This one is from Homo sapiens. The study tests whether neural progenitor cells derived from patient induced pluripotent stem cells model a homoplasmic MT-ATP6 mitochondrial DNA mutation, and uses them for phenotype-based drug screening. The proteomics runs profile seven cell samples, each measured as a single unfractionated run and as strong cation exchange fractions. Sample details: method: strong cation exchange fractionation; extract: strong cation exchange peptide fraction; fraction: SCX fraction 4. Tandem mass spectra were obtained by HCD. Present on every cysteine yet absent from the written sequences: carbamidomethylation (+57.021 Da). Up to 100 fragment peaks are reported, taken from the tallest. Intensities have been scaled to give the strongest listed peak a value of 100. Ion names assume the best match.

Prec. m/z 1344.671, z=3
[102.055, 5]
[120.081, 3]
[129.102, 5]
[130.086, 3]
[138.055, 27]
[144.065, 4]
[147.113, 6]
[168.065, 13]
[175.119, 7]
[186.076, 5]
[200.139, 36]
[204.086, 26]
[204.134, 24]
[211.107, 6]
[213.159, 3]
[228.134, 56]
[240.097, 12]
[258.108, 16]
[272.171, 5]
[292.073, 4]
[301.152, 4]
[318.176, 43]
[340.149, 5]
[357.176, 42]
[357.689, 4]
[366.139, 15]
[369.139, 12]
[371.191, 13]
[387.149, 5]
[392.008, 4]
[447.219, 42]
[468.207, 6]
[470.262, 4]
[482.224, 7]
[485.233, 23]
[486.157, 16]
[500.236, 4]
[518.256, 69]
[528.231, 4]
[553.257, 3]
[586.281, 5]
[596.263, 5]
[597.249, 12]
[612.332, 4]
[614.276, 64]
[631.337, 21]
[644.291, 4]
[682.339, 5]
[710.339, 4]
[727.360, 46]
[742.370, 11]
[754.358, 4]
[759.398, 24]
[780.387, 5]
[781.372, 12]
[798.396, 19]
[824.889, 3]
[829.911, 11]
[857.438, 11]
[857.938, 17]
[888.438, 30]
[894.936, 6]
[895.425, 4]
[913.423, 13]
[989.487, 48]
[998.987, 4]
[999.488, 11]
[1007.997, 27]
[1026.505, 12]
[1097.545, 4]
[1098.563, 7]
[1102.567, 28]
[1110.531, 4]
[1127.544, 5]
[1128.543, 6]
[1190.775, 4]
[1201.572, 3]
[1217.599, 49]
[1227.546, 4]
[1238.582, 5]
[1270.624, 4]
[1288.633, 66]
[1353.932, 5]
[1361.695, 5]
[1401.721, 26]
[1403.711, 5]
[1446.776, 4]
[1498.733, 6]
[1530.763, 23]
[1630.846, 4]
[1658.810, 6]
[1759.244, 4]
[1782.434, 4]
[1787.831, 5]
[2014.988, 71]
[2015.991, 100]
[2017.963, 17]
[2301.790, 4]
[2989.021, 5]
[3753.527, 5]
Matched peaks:
102.055 → Imm-E
129.102 → y1-H2O
130.086 → y1-NH3
147.113 → y1
200.139 → int. NL-CO
204.134 → y2
228.134 → int. NL
240.097 → int. EQ-H2O
258.108 → int. EQ
301.152 → y3-NH3
318.176 → y3
357.176 → int. LDQ
369.139 → int. EQE-H2O
371.191 → int. QLE
387.149 → int. EQE
447.219 → y4
470.262 → int. LDQL
485.233 → int. NLEQ
500.236 → int. LEQE
518.256 → y5
631.337 → y6
742.370 → y7-NH3
759.398 → y7
829.911 → y15^2+
888.438 → y8
989.487 → y9
998.987 → y18-H2O^2+
999.488 → y18-NH3^2+
1007.997 → y18^2+
1102.567 → y10
1217.599 → y11
1270.624 → y12-H2O
1288.633 → y12
1401.721 → y13
1530.763 → y14
1658.810 → y15
2014.988 → y18
2015.991 → y18 M+1
Candidate sequences:
#1 AYEEALDQLETVKRENKNLEQEIADLTEQIAENGK | 99%
Explained intensity: 65% | Protein match: Myosin-3 (MYH3, P11055) | Precursor neutral mass: 4030.991 Da